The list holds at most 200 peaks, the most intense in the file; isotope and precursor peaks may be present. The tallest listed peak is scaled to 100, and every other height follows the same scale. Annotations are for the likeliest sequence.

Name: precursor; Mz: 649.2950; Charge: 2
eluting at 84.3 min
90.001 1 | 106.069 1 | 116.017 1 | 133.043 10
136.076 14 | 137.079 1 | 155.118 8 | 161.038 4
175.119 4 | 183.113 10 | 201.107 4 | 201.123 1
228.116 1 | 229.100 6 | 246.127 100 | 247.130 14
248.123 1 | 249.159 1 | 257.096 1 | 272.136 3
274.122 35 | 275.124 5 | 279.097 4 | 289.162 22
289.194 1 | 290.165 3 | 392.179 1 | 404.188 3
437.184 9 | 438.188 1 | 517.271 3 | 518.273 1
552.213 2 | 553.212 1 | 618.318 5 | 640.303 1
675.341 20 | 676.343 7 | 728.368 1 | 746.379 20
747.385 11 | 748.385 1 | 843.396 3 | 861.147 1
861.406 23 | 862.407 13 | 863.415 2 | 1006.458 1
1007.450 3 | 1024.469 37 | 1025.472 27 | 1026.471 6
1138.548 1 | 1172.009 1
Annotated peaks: 175.119 y1 +R, 289.162 y2 +N, 404.188 y3 +D, 517.271 y4 +L, 618.318 y5 +T, 675.341 y6 +G, 746.379 y7 +A, 861.406 y8 +D, 1024.469 y9 +Y, 274.122 b2 +C[Carbamidomethyl]L, 437.184 b3 +Y, 552.213 b4 +D, 272.136 y2-NH3, 728.368 y7-H2O, 843.396 y8-H2O, 1006.458 y9-H2O, 1007.450 y9-NH3, 133.043 a1, 246.127 a2, 279.097 internal YD, 392.179 internal LYD, 136.076 imm. Y, 137.079 imm. Y 13C, 247.130 a2 13C, 275.124 b2 13C, 290.165 y2 13C, 438.188 b3 13C, 518.273 y4 13C, 553.212 b4 13C, 676.343 y6 13C, 747.385 y7 13C, 748.385 y7 13C2, 862.407 y8 13C, 863.415 y8 13C2, 1025.472 y9 13C, 1026.471 y9 13C2
Sequence: C[Carbamidomethyl]LYDAGTLDNR (0.99)
Modified residues: carbamidomethylation on C1
Calculated mass: 1296.5769 Da
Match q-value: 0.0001
From protein: WSC domain-containing protein (THAPSDRAFT_23684, B8C6H5)
Residues: 115-125
Measured neutral mass: 1296.575 Da

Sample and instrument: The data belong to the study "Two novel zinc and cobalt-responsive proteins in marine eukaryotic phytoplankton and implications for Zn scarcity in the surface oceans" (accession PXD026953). Sample conditions: organism: Thalassiosira pseudonana; strain: CCMP1335; material: whole cells; treatment: zinc added (no cobalt); time: log phase; medium: EDTA-buffered trace metal seawater medium. The peptides come from proteins digested with trypsin. Recorded on Q Exactive.